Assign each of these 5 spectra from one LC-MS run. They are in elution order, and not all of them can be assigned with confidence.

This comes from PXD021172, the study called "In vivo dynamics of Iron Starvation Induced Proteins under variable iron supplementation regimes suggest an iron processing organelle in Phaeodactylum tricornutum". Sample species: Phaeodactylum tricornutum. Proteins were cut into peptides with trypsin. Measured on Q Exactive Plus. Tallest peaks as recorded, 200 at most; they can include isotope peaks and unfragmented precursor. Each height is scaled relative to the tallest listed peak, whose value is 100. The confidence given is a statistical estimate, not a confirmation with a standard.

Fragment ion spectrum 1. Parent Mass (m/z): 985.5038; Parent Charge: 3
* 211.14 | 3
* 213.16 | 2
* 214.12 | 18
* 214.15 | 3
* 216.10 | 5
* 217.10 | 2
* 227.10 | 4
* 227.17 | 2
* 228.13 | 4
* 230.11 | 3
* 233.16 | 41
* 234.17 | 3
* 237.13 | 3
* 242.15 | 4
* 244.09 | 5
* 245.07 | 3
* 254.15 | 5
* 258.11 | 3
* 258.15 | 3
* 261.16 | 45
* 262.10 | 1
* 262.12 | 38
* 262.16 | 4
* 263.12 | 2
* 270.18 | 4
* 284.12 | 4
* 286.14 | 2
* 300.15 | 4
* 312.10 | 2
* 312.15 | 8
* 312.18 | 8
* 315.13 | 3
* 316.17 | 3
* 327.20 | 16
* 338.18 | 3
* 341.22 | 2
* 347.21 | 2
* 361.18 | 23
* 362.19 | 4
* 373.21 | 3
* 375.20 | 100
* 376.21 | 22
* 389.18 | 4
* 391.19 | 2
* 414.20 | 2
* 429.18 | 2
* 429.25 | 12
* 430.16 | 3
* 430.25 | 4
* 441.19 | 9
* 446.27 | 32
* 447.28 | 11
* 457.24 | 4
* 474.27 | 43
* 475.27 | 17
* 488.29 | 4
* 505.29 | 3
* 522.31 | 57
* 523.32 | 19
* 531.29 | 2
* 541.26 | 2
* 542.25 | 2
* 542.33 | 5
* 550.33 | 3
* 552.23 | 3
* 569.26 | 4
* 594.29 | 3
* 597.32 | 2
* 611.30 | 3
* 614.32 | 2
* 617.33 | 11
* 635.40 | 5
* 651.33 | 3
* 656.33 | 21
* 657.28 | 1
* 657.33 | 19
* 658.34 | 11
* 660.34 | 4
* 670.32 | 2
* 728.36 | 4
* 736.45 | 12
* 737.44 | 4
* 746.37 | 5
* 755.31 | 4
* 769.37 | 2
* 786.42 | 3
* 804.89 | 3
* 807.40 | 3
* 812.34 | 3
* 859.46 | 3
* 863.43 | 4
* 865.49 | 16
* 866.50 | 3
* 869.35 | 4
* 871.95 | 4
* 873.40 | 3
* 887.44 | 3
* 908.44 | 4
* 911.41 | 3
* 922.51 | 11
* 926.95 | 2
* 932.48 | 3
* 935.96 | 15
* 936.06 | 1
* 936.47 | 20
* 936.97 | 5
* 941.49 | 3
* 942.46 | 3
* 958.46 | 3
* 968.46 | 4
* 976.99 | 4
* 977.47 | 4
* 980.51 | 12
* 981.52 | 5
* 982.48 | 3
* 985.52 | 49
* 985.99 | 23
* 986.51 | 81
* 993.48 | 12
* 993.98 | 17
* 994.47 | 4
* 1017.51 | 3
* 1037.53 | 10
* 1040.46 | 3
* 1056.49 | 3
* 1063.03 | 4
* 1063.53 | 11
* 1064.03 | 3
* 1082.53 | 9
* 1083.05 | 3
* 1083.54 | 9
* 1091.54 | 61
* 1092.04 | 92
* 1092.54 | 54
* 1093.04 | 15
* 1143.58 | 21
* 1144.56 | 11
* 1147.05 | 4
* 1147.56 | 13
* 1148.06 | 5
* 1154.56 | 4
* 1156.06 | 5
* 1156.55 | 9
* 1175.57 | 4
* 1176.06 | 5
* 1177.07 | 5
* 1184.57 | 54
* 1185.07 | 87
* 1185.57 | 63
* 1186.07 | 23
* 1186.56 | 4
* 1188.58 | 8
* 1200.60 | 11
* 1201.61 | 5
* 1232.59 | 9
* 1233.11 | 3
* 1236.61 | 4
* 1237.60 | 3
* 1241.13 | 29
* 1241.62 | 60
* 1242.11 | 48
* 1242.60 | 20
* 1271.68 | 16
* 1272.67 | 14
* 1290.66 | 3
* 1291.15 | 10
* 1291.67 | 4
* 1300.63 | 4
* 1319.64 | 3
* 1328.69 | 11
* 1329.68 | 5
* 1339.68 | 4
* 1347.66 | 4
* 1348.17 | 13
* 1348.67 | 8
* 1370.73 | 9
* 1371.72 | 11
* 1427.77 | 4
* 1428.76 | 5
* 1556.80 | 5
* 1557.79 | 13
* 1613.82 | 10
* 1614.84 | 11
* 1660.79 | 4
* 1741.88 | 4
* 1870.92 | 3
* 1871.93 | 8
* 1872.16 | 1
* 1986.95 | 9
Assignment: IFNVIGEPVDEQGE(cam)VKYDETLPIHR, 0.50; IFNVIGEPVDEQGEVKYD(cam)ETLPIHR, 0.15; IFNVIGEPVDEQGEVKYDE(cam)TLPIHR, 0.05
Too few site-determining ions to place the modification firmly.
Peak identities under the best match: 211.14 -> internal LP, 213.16 -> internal VI, 214.12 -> internal NV, 216.10 -> internal GE(cam)-CO, 227.10 -> internal EP, 230.11 -> internal EQ-CO, 233.16 -> a2, 234.17 -> a2 isotope, 244.09 -> internal GE(cam), 245.07 -> internal DE, 258.11 -> internal EQ, 258.15 -> internal E(cam)V-CO, 261.16 -> b2, 262.12 -> internal FN, 262.16 -> b2 isotope, 263.12 -> internal FN isotope, 270.18 -> internal VIG, 284.12 -> internal GEP, 286.14 -> internal E(cam)V, 300.15 -> internal IGE, 312.18 -> y2, 315.13 -> internal EQG, 327.20 -> internal NVI, 347.21 -> a3, 361.18 -> internal FNV, 362.19 -> internal FNV isotope, 375.20 -> b3, 376.21 -> b3 isotope, 441.19 -> internal EPVD, 446.27 -> a4, 447.28 -> a4 isotope, 457.24 -> b4-NH3, 474.27 -> b4, 475.27 -> b4 isotope, 505.29 -> y4-NH3, 522.31 -> y4, 523.32 -> y4 isotope, 569.26 -> internal PVDEQ, 635.40 -> y5, 736.45 -> y6, 865.49 -> y7, 866.50 -> y7 isotope, 935.96 -> y15++, 936.47 -> y15++ isotope, 936.97 -> y15++ 2nd isotope, 980.51 -> y8, 993.48 -> y16++, 993.98 -> y16++ isotope, 1082.53 -> y18-H2O++, 1091.54 -> y18++, 1092.04 -> y18++ isotope, 1092.54 -> y18++ 2nd isotope, 1093.04 -> y18++ 3rd isotope, 1143.58 -> y9, 1147.05 -> y19-H2O++, 1147.56 -> y19-NH3++, 1148.06 -> y19-NH3++ isotope, 1156.06 -> y19++, 1156.55 -> y19++ isotope, 1175.57 -> y20-H2O++, 1184.57 -> y20++, 1185.07 -> y20++ isotope, 1185.57 -> y20++ 2nd isotope, 1186.07 -> y20++ 3rd isotope, 1232.59 -> y21-NH3++, 1290.66 -> y22++, 1347.66 -> y23++, 1370.73 -> y11, 1556.80 -> y12, 1613.82 -> y13, 1614.84 -> y13 isotope, 1741.88 -> y14, 1870.92 -> y15

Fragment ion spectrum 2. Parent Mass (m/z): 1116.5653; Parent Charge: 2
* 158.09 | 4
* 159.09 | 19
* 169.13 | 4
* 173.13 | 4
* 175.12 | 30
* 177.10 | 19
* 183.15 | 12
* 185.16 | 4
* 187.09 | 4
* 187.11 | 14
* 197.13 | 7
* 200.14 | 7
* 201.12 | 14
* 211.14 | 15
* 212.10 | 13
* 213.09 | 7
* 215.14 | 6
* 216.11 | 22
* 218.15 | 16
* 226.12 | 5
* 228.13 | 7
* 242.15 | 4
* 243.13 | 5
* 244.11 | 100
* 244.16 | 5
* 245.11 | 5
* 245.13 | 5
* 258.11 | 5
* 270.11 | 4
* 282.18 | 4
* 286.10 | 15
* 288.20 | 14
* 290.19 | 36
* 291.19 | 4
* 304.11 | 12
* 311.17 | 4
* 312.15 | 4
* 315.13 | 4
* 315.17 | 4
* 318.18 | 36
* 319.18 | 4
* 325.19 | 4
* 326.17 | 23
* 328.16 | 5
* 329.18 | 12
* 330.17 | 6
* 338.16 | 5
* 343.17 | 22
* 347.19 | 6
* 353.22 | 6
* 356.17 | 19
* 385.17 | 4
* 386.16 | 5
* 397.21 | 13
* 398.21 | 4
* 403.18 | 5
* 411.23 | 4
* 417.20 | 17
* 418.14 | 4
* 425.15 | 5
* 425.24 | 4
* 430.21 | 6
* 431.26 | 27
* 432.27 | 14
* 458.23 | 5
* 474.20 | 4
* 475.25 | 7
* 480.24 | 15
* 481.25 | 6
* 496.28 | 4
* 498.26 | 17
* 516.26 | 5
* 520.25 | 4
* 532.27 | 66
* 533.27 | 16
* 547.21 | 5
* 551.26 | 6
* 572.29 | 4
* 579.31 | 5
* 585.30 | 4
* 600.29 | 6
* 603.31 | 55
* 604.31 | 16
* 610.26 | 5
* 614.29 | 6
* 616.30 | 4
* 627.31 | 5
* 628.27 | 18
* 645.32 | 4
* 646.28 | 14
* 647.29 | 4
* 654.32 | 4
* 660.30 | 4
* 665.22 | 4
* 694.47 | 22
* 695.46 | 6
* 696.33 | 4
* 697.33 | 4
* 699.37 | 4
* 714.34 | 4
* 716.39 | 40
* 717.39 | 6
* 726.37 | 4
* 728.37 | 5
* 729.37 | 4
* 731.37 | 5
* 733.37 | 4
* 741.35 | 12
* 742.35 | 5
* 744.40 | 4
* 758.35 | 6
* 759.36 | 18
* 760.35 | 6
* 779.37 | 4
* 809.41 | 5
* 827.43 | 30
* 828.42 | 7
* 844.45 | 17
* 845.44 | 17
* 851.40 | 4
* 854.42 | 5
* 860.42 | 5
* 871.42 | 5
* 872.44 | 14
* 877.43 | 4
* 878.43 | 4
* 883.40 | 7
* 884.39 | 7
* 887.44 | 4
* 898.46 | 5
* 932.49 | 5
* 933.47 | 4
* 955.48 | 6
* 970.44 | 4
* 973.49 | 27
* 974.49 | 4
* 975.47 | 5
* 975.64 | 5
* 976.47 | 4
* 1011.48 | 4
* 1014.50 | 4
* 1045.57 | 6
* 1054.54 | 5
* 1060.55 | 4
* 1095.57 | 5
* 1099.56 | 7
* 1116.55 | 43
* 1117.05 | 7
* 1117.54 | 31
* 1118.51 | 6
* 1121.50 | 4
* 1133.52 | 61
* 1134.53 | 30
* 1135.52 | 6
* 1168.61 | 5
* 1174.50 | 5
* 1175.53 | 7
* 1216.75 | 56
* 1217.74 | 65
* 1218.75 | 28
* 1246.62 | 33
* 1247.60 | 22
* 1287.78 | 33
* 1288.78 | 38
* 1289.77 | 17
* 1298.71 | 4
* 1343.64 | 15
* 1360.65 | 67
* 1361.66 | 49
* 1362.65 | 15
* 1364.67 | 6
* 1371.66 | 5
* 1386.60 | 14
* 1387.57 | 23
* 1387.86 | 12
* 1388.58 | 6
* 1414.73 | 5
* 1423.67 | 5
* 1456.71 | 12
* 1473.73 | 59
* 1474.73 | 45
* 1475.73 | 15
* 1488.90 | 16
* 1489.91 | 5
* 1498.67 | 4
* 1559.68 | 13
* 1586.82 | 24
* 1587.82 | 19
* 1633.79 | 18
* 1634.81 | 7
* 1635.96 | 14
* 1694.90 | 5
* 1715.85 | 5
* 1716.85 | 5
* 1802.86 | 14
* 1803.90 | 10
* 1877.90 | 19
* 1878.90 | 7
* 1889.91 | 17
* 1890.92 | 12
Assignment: GWVSSEIINLC(cam)EQLAGQEAK, 0.90
PTMs: carbamidomethylation on C11
Chemical formula: C96H154N26O33S
Matched intensity: 52%
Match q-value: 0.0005
From protein: NmrA-like domain-containing protein (ycf39, A0A6B9XSA1)
Protein positions: 207-226
Residues the ladder does not order: G1-W2, A19-K20
Peak identities: 159.09 -> immonium W, 187.11 -> internal VS, 200.14 -> y2-H2O, 201.12 -> y2-NH3, 215.14 -> internal EI-CO, 216.11 -> a2, 218.15 -> y2, 228.13 -> internal IN, 242.15 -> internal QL, 243.13 -> internal EI, 244.11 -> b2, 245.11 -> b2 isotope, 258.11 -> internal EQ, 286.10 -> internal SSE-H2O, 304.11 -> internal SSE, 315.13 -> internal GQE, 329.18 -> y3-H2O, 330.17 -> y3-NH3, 343.17 -> b3, 347.19 -> y3, 386.16 -> internal AGQE, 403.18 -> internal VSSE, 417.20 -> internal SSEI, 418.14 -> internal C(cam)EQ, 430.21 -> b4, 458.23 -> y4-NH3, 475.25 -> y4, 532.27 -> y5, 533.27 -> y5 isotope, 585.30 -> y6-H2O, 603.31 -> y6, 604.31 -> y6 isotope, 628.27 -> b6-H2O, 646.28 -> b6, 647.29 -> b6 isotope, 699.37 -> y7-NH3, 716.39 -> y7, 717.39 -> y7 isotope, 728.37 -> y13-H2O++, 731.37 -> a7, 741.35 -> b7-H2O, 742.35 -> b7-H2O isotope, 759.36 -> b7, 827.43 -> y8-NH3, 844.45 -> y8, 854.42 -> b8-H2O, 872.44 -> b8, 955.48 -> y9-H2O, 973.49 -> y9, 974.49 -> y9 isotope, 1099.56 -> b10, 1116.55 -> precursor++, 1117.05 -> precursor++ isotope, 1133.52 -> y10, 1134.53 -> y10 isotope, 1246.62 -> y11, 1343.64 -> y12-NH3, 1360.65 -> y12, 1361.66 -> y12 isotope, 1362.65 -> y12 2nd isotope, 1456.71 -> y13-NH3, 1473.73 -> y13, 1474.73 -> y13 isotope, 1475.73 -> y13 2nd isotope, 1498.67 -> b13-H2O, 1586.82 -> y14, 1587.82 -> y14 isotope, 1715.85 -> y15, 1716.85 -> y15 isotope, 1802.86 -> y16, 1889.91 -> y17, 1890.92 -> y17 isotope

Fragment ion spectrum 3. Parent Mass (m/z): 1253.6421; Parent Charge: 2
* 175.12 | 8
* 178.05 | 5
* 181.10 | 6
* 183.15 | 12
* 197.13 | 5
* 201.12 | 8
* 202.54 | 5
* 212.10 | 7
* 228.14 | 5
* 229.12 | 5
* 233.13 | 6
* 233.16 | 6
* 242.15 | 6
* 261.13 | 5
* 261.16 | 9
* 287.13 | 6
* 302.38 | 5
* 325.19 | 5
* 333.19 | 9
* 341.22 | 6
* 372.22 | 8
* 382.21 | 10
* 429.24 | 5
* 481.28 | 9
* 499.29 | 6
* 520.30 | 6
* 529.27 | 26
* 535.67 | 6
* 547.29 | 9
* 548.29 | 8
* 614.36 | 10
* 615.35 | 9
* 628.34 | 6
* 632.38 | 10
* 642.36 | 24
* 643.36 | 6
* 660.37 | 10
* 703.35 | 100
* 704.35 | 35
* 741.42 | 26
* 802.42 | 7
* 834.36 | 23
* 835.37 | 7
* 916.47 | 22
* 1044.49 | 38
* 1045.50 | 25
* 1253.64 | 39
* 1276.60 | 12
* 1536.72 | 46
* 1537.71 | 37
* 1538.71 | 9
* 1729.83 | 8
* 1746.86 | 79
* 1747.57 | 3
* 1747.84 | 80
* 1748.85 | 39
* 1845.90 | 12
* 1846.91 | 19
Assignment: FLAGTGIVPLPYSSADNVPSWWK as its M+1 isotope, 0.90
PTMs: none
Chemical formula: C120H173N27O32
Matched intensity: 58%
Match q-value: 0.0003
From protein: Uncharacterized protein (PHATRDRAFT_46303, B7G0S2)
Protein positions: 254-276
Residues the ladder does not order: F1-L2, A3-G6, P9-L10, P11-Y12, S13-D16, P19-W21, W22-K23
Peak identities: 197.13 -> internal VP, 233.13 -> internal PY-CO, 233.16 -> a2, 242.15 -> internal LAG, 261.13 -> internal PY, 261.16 -> b2, 287.13 -> internal AGTG, 333.19 -> y2, 529.27 -> b6-H2O, 547.29 -> b6, 548.29 -> b6 isotope, 632.38 -> a7, 642.36 -> b7-H2O, 643.36 -> b7-H2O isotope, 660.37 -> b7, 703.35 -> y5, 704.35 -> y5 isotope, 741.42 -> b8-H2O, 802.42 -> y6, 916.47 -> y7, 1276.60 -> y11, 1536.72 -> y13, 1537.71 -> y13 isotope, 1538.71 -> y13 2nd isotope, 1729.83 -> y15-NH3, 1746.86 -> y15, 1845.90 -> y16, 1846.91 -> y16 isotope

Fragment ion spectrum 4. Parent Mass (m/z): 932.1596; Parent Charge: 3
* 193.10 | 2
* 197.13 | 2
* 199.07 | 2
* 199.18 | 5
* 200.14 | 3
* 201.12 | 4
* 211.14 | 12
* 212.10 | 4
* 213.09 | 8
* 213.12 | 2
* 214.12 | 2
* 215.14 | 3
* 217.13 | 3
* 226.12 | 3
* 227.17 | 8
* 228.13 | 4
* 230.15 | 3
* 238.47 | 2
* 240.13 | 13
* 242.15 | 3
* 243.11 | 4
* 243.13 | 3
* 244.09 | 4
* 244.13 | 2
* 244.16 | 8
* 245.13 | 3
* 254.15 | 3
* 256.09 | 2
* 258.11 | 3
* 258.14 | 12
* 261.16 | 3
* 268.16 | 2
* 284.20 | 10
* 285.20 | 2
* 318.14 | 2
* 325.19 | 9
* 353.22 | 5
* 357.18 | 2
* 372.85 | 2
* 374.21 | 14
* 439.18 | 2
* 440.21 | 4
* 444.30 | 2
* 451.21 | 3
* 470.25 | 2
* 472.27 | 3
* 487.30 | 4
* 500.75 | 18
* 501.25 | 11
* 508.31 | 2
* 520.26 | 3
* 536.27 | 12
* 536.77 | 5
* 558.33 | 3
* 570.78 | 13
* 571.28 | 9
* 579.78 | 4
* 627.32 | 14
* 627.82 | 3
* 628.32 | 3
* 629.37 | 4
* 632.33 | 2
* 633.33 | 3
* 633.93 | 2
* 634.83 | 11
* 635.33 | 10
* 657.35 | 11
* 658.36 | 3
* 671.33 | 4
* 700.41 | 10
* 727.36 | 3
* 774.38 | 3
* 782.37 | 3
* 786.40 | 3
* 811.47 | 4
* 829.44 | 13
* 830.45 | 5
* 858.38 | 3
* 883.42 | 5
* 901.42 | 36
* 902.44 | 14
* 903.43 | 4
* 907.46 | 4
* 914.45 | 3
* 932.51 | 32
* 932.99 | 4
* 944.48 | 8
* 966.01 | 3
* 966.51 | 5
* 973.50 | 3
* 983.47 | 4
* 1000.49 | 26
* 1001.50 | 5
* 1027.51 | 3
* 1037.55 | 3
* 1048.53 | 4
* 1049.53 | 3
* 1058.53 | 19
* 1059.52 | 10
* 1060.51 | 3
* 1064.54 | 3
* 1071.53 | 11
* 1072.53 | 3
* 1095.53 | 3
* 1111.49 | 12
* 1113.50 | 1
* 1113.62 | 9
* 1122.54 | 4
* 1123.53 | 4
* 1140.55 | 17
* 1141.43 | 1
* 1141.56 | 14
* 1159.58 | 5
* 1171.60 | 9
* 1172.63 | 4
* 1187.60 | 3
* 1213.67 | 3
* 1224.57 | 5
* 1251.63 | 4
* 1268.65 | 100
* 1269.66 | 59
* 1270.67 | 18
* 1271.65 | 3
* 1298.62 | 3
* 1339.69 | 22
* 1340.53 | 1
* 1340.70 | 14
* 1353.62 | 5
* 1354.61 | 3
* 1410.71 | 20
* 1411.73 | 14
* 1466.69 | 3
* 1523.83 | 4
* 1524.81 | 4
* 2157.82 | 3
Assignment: (cam)-LSLTNAEDVASLLAAPLNDEAAAIAQR, 0.70
Peak identities: 197.13 -> internal LT-H2O, 199.18 -> internal LL-CO, 200.14 -> internal LN-CO, 201.12 -> internal SL, 211.14 -> internal PL, 214.12 -> internal AAA, 215.14 -> internal LT, 227.17 -> internal LL, 228.13 -> internal LN, 230.15 -> a2, 240.13 -> b2-H2O, 258.14 -> b2, 325.19 -> internal PLN, 353.22 -> b3-H2O, 374.21 -> y3, 440.21 -> internal PLND, 472.27 -> b4, 487.30 -> y4, 558.33 -> y5, 629.37 -> y6, 634.83 -> y12++, 635.33 -> y12++ isotope, 657.35 -> b6, 658.36 -> b6 isotope, 700.41 -> y7, 786.40 -> b7, 829.44 -> y8, 883.42 -> b8-H2O, 901.42 -> b8, 944.48 -> y9, 983.47 -> b9-NH3, 1000.49 -> b9, 1001.50 -> b9 isotope, 1058.53 -> y10, 1059.52 -> y10 isotope, 1071.53 -> b10, 1072.53 -> b10 isotope, 1140.55 -> b11-H2O, 1141.56 -> b11-H2O isotope, 1171.60 -> y11, 1251.63 -> y12-NH3, 1268.65 -> y12, 1269.66 -> y12 isotope, 1270.67 -> y12 2nd isotope, 1271.65 -> b12, 1339.69 -> y13, 1340.70 -> y13 isotope, 1410.71 -> y14, 1523.83 -> y15

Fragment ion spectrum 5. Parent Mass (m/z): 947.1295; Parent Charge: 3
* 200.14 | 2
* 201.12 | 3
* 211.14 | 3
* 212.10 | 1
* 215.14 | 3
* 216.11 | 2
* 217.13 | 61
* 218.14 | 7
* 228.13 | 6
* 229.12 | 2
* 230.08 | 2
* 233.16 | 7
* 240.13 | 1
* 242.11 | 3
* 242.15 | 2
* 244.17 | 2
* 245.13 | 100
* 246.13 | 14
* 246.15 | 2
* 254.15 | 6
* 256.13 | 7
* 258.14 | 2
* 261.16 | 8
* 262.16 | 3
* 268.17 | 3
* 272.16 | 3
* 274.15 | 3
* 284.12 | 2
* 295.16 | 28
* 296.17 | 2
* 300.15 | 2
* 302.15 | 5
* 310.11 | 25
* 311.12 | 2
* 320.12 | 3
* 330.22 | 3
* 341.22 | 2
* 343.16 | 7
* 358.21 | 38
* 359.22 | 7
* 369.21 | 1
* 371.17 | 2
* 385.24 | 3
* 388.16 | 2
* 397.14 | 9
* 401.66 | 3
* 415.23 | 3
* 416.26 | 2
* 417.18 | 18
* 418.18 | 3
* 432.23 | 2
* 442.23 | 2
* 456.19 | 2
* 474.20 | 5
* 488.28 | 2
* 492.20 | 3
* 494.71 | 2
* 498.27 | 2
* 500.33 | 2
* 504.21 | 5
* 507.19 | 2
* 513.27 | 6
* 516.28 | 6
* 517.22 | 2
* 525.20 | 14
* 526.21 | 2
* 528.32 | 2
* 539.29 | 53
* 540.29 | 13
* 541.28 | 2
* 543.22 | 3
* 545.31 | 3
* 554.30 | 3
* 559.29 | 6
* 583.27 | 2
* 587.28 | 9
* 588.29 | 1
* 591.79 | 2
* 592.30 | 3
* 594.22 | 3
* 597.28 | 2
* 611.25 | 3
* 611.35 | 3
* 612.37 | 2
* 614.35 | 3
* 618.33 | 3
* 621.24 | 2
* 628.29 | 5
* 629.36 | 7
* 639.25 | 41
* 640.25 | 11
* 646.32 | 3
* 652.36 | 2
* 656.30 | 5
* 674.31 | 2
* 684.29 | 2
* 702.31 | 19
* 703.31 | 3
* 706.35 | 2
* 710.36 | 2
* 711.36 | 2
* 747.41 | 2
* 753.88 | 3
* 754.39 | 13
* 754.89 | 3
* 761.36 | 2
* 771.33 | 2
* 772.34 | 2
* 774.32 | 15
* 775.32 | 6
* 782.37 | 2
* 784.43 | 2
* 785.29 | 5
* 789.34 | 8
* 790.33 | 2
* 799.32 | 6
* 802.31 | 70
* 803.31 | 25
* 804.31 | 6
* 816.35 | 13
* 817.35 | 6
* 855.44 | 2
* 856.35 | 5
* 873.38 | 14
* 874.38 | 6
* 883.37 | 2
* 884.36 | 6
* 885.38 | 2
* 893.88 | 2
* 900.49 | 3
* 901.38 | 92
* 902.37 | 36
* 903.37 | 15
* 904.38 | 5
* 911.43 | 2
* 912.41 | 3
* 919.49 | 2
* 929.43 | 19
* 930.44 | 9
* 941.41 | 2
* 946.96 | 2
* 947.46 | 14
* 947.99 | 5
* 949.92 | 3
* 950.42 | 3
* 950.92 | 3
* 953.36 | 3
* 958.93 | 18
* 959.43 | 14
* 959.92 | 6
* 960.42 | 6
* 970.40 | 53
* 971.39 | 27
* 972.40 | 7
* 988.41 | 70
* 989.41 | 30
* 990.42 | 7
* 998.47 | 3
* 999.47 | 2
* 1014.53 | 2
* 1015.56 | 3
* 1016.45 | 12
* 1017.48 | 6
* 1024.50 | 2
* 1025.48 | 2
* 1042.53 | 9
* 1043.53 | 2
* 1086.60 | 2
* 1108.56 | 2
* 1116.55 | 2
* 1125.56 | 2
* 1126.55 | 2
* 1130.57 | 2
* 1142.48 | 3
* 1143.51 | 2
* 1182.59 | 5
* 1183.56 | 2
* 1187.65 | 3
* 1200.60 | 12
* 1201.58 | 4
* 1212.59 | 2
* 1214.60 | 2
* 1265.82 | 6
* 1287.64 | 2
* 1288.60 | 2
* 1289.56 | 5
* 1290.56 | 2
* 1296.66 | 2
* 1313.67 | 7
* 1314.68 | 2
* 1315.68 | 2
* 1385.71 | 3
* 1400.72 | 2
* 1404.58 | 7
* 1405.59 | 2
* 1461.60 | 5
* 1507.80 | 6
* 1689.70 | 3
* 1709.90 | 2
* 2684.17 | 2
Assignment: (cam)-HDSQNYVSPGFDGLDNLITGLPFLY, 0.35
Peak identities: 200.14 -> internal NL-CO, 201.12 -> internal LD-CO, 211.14 -> internal LP, 215.14 -> internal IT, 217.13 -> internal PF-CO, 218.14 -> internal PF-CO isotope, 228.13 -> internal NL, 229.12 -> internal LD, 230.08 -> internal DN, 233.16 -> internal FL-CO, 242.11 -> internal SPG, 245.13 -> internal PF, 246.13 -> internal PF isotope, 254.15 -> internal ITG-H2O, 261.16 -> internal FL, 268.17 -> internal GLP, 272.16 -> internal ITG, 295.16 -> y2, 296.17 -> y2 isotope, 302.15 -> internal PGF, 310.11 -> b2, 311.12 -> b2 isotope, 320.12 -> b5++, 341.22 -> internal NLI, 343.16 -> internal LDN, 358.21 -> internal LPF, 359.22 -> internal LPF isotope, 369.21 -> internal TGLP, 385.24 -> internal LITG, 397.14 -> b3, 401.66 -> b6++, 415.23 -> internal GLPF, 417.18 -> internal PGFD, 418.18 -> internal PGFD isotope, 442.23 -> y3, 474.20 -> internal PGFDG, 494.71 -> b8++, 507.19 -> b4-H2O, 525.20 -> b4, 526.21 -> b4 isotope, 539.29 -> y4, 540.29 -> y4 isotope, 587.28 -> internal PGFDGL, 611.25 -> a5, 621.24 -> b5-H2O, 639.25 -> b5, 640.25 -> b5 isotope, 652.36 -> y5, 774.32 -> a6, 775.32 -> a6 isotope, 802.31 -> b6, 803.31 -> b6 isotope, 804.31 -> b6 2nd isotope, 873.38 -> a7, 874.38 -> a7 isotope, 883.37 -> b7-H2O, 893.88 -> b16-NH3++, 901.38 -> b7, 949.92 -> b17-H2O++, 950.42 -> b17-H2O++ isotope, 950.92 -> b17-H2O++ 2nd isotope, 958.93 -> b17++, 959.43 -> b17++ isotope, 960.42 -> a8, 970.40 -> b8-H2O, 971.39 -> b8-NH3, 988.41 -> b8, 989.41 -> b8 isotope, 990.42 -> b8 2nd isotope, 1142.48 -> b10, 1289.56 -> b11, 1290.56 -> b11 isotope, 1404.58 -> b12, 1405.59 -> b12 isotope, 1461.60 -> b13, 1689.70 -> b15